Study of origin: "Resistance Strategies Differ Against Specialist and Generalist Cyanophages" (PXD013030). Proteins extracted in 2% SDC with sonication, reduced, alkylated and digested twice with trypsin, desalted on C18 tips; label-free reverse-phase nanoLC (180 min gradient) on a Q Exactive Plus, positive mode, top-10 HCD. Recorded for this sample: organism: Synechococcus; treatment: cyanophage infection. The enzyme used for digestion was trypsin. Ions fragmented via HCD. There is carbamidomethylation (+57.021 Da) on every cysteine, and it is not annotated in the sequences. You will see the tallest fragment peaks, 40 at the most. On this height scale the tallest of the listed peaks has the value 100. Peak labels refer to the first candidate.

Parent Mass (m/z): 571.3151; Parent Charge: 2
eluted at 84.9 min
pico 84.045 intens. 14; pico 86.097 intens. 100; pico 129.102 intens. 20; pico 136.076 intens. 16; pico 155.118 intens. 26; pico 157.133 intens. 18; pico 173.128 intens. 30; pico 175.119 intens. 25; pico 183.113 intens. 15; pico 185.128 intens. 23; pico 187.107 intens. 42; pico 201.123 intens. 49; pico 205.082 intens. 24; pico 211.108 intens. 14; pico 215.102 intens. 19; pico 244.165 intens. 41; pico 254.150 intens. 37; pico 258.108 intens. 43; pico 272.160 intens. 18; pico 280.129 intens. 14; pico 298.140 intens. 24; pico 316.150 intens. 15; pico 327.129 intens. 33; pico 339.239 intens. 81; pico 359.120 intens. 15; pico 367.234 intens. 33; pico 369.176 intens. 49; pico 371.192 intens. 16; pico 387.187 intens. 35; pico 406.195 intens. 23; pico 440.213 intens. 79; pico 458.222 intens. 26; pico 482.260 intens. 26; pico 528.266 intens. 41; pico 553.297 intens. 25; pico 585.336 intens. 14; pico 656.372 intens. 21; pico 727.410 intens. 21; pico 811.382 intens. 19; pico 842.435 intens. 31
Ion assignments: 244.165: y2 | 585.336: y6 | 656.372: y7 | 727.410: y8 | 842.435: y9 | 201.123: b2 | 129.102: y1-H2O | 183.113: b2-H2O | 173.128: a2 | 258.108: internal DAA | 84.045: Q-NH3 immonium | 86.097: L/I immonium
Leading candidate: LSVDAAAAQAPK - 99%
Modifications: none | Formula: C49H84N14O17 | Monoisotopic mass: 1140.6139 Da | Matched intensity: 33% | Measured neutral mass: 1140.616 Da | Order not fixed by the main ion series: L1-S2, A7-A10, P11-K12